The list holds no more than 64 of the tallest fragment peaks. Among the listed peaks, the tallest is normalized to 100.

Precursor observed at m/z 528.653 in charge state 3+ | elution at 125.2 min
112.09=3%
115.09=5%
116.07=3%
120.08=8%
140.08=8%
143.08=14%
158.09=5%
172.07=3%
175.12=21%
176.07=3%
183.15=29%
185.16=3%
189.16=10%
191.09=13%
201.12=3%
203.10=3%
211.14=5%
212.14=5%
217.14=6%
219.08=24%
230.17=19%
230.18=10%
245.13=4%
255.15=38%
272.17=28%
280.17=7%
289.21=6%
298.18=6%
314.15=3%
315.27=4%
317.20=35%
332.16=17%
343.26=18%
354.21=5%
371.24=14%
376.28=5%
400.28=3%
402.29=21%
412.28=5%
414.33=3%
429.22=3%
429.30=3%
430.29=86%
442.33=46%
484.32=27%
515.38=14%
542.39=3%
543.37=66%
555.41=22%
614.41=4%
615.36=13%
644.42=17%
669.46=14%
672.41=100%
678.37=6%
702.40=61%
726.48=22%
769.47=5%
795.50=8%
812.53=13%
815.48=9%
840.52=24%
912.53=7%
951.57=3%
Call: [TMT6plex]-SLIEPISMIVPR (confidence 99%)
Elemental formula: C69[13C]4H127N16[15N]O19S
Theoretical neutral mass: 1582.9319 Da
Explained intensity: 73%
Backbone bonds with an ion: 11 of 11
Protein match: Coronin-2A (CORO2A, Q92828)
Organism: Homo sapiens
Observed mass: 1582.937 Da
Order not shown by the fragments: none
Ion assignments:
112.09=3% = Imm-R-NH3
115.09=5% = unassigned
116.07=3% = unassigned
120.08=8% = unassigned
140.08=8% = unassigned
143.08=14% = unassigned
158.09=5% = y1-NH3
172.07=3% = unassigned
175.12=21% = y1
176.07=3% = unassigned
183.15=29% = int PI-CO
185.16=3% = unassigned
189.16=10% = unassigned
191.09=13% = int SM-CO
201.12=3% = int IS
203.10=3% = unassigned
211.14=5% = int PI
212.14=5% = unassigned
217.14=6% = int MI-CO
219.08=24% = int SM
230.17=19% = tag ion
230.18=10% = unassigned
245.13=4% = int MI
255.15=38% = y2-NH3
272.17=28% = y2
280.17=7% = int PIS-H2O
289.21=6% = a1
298.18=6% = int PIS
314.15=3% = int ISM-H2O
315.27=4% = unassigned
317.20=35% = b1
332.16=17% = int ISM
343.26=18% = unassigned
354.21=5% = y3-NH3
371.24=14% = y3
376.28=5% = unassigned
400.28=3% = unassigned
402.29=21% = a2
412.28=5% = b2-H2O
414.33=3% = unassigned
429.22=3% = int PISM
429.30=3% = unassigned
430.29=86% = b2
442.33=46% = unassigned
484.32=27% = y4
515.38=14% = a3
542.39=3% = unassigned
543.37=66% = b3
555.41=22% = unassigned
614.41=4% = unassigned
615.36=13% = y5
644.42=17% = a4
669.46=14% = unassigned
672.41=100% = b4
678.37=6% = unassigned
702.40=61% = y6
726.48=22% = unassigned
769.47=5% = b5
795.50=8% = unassigned
812.53=13% = unassigned
815.48=9% = y7
840.52=24% = unassigned
912.53=7% = y8
951.57=3% = b7-H2O

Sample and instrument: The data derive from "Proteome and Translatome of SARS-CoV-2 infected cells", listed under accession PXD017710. Species: Homo sapiens. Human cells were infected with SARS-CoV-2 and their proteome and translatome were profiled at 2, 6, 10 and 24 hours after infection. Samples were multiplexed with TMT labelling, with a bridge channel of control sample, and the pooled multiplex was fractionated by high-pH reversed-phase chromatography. Experimental condition: run type: fraction series; material: cells; fraction: 7. The enzyme used for digestion was trypsin. MS2 spectra: HCD, acquired on Q Exactive HF.